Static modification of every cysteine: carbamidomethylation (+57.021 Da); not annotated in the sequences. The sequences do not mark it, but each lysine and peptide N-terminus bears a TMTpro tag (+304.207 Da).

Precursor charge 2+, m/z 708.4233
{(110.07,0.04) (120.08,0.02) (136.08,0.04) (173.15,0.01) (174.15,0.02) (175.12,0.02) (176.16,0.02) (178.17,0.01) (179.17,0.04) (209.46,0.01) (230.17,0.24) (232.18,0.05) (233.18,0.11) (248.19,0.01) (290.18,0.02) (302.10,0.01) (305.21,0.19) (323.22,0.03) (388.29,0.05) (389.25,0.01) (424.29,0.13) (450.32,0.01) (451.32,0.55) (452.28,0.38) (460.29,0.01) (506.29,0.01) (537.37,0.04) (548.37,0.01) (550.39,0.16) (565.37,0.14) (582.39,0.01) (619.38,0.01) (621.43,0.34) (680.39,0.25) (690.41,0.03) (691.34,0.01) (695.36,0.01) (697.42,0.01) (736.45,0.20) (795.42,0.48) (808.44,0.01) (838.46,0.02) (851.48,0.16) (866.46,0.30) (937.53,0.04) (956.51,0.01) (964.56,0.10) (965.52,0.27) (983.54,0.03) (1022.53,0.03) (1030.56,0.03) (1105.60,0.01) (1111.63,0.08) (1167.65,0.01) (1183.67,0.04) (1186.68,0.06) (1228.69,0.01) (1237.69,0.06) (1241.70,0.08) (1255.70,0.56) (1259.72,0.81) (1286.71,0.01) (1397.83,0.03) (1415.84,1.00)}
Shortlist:
1. FIDDAVK (almost certain)
Modified residues: only the fixed ones | Molecular formula: C53[13C]14H108N10[15N]4O18 | Monoisotopic mass: 1414.8317 Da | Intensity explained: 63% | Cleavages seen: 6 of 6 | Protein's organism: Python bivittatus | Precursor neutral mass: 1414.832 Da
Peak identities:
y1 +K	451.32
y2 +V	550.39
y3 +A	621.43
y4 +D	736.45
y5 +D	851.48
y6 +I	964.56
b1 +F	452.28
b2 +I	565.37
b3 +D	680.39
b4 +D	795.42
b5 +A	866.46
b6 +V	965.52
a1	424.29
a2	537.37
a5	838.46
a6	937.53
prec	1415.84
internal DDA	302.10
Imm-F	120.08
cleaved tag	305.21

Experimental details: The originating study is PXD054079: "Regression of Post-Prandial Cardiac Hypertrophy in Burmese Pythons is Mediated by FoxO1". This one is from Python bivittatus. Ventricle lysed in SDS buffer, reduced/alkylated, SP3 digestion with Lys-C/trypsin, TMTpro 16-plex labelling, high-pH reversed-phase fractionation into 12 fractions, nano C18 LC on Q Exactive HF-X, HCD MS2 data-dependent top-15. Experimental condition: material: heart ventricle tissue; mixed: pooled feeding timepoints (TMT multiplex). Digestion: trypsin. The peptides were measured on Q Exactive HF-X. Note that fragments of known charge are reported as if singly charged.